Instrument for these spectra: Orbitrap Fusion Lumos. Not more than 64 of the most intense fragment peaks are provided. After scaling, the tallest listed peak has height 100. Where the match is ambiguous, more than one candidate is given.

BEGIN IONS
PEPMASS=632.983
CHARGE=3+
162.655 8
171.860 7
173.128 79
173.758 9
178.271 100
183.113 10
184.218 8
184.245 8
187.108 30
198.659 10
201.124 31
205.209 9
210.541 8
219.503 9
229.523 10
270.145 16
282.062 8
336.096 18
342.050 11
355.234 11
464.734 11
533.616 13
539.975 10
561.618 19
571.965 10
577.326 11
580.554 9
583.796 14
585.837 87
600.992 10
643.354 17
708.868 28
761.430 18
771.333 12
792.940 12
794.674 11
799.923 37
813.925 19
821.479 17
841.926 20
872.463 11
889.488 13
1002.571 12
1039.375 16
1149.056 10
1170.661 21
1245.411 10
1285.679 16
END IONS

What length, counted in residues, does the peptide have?
16 residues.

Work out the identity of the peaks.
173.128  a2
183.113  b2-18
201.124  b2
270.145  b3-98
577.326  y10-17^2
585.837  y10^2
643.354  y11^2
708.868  y12^2
761.430  y6
799.923  y14-98^2
872.463  y7-17
889.488  y7
1002.571  y8
1170.661  y10
1285.679  y11

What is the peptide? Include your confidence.
1) SLS[Phospho]LMDPALQKPFNQK (confidence 95%)

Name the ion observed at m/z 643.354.
Peak at m/z 643.354, assigned y11^2: the last 11 residues (DPALQKPFNQK), charge 2+.

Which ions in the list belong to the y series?
y6, y7, y8, y10, y11 and y12.